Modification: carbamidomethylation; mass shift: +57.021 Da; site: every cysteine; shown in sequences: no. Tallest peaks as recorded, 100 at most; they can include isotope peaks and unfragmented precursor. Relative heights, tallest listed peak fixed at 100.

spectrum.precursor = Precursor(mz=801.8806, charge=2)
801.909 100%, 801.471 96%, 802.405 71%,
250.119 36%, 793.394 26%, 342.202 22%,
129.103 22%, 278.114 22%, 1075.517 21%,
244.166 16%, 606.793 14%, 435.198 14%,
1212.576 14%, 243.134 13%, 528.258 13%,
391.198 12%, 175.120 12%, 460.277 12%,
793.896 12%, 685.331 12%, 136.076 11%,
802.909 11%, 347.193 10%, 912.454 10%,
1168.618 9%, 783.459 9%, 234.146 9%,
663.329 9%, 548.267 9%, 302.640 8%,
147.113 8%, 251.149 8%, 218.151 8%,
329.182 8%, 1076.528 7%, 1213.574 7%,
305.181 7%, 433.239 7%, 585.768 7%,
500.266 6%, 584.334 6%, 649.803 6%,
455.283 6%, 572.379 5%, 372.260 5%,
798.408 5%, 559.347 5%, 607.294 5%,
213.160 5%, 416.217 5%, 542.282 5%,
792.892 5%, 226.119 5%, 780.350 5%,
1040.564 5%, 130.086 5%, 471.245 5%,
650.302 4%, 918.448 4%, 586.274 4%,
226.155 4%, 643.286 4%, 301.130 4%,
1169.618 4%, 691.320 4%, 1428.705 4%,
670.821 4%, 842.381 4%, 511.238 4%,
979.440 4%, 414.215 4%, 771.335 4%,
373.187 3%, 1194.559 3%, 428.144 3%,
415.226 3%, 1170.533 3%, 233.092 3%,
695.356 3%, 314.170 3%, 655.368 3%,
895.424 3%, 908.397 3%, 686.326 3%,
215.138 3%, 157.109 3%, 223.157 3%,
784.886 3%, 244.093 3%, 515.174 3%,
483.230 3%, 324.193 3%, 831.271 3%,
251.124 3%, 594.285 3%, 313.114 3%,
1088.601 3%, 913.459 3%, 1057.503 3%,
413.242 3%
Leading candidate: NYLHYNLHDQASK (prob. 90%)
Modifications: none | Precursor mass error: -7.5 ppm | Explained intensity: 37% | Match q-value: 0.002 | Protein match: 26S proteasome regulatory subunit RPN3 (EmuJ_000395500, A0A068Y3Q4) | Location: 221-233 | Order not shown by the fragments: N1-Y2
Ions assigned:
129.10: y1-H2O
130.09: y1-NH3
136.08: imm Y
147.11: y1
223.16: int. LH-CO
234.15: y2
244.09: int. DQ
250.12: a2
251.12: a2 13C
251.15: int. LH
278.11: b2
301.13: int. HY
305.18: y3
373.19: b3-H2O
391.20: b3
414.22: int. YLH
415.23: y4-H2O
416.22: y4-NH3
433.24: y4
500.27: a4
528.26: b4
548.27: y5
585.77: b9++
586.27: b9++ 13C
606.79: y10++
607.29: y10++ 13C
649.80: b10++
650.30: b10++ 13C
663.33: y11++
685.33: y6
691.32: b5
798.41: y7
895.42: y8-NH3
912.45: y8
913.46: y8 13C
918.45: b7
1057.50: y9-H2O
1075.52: y9
1076.53: y9 13C
1170.53: b9
1194.56: y10-H2O
1212.58: y10
1213.57: y10 13C

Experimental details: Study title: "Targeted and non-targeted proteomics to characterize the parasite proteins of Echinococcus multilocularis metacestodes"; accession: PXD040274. The sample is from Echinococcus multilocularis. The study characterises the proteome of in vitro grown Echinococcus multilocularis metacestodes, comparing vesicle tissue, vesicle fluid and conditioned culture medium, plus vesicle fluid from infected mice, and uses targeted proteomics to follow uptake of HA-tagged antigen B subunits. Experimental condition: material: metacestode vesicle tissue; method: nanoLC C18, Q Exactive, data-dependent label-free. Enzyme: trypsin. The fragmentation method was HCD.